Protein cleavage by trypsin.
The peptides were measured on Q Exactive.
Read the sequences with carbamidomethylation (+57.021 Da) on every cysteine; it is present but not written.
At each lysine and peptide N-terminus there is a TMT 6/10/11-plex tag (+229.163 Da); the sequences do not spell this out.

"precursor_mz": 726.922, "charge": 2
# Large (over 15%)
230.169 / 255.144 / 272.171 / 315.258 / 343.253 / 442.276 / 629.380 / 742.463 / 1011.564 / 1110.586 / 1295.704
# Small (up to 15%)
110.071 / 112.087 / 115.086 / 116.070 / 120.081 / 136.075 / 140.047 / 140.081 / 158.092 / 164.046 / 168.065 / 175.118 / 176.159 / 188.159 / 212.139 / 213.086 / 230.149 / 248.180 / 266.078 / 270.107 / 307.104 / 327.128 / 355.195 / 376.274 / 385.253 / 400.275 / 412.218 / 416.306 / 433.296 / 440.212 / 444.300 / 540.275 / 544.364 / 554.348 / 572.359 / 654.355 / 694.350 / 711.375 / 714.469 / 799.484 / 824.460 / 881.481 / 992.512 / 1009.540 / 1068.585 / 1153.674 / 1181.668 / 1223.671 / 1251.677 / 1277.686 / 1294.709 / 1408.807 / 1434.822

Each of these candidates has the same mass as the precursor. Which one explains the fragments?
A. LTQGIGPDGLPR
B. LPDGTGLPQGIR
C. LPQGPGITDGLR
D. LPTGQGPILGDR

LTQGIGPDGLPR (A).

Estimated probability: 99%
Assignments:
immonium R-NH3: 112.087
y1-NH3+: 158.092
y1+: 175.118
int(PD): 213.086
tag ion: 230.169
y2-NH3+: 255.144
int(GPD): 270.107
y2+: 272.171
a1+: 315.258
int(GPDG): 327.128
b1+: 343.253
y3+: 385.253
a2+: 416.306
y4+: 442.276
b2+: 444.300
y5-NH3+: 540.275
a3+: 544.364
b3-H2O+: 554.348
b3+: 572.359
b4+: 629.380
y6+: 654.355
y7-NH3+: 694.350
y7+: 711.375
a5+: 714.469
b5+: 742.463
b6+: 799.484
y8+: 824.460
y9+: 881.481
y10-NH3+: 992.512
y10+: 1009.540
b8+: 1011.564
b9+: 1068.585
y11+: 1110.586
a10+: 1153.674
b10+: 1181.668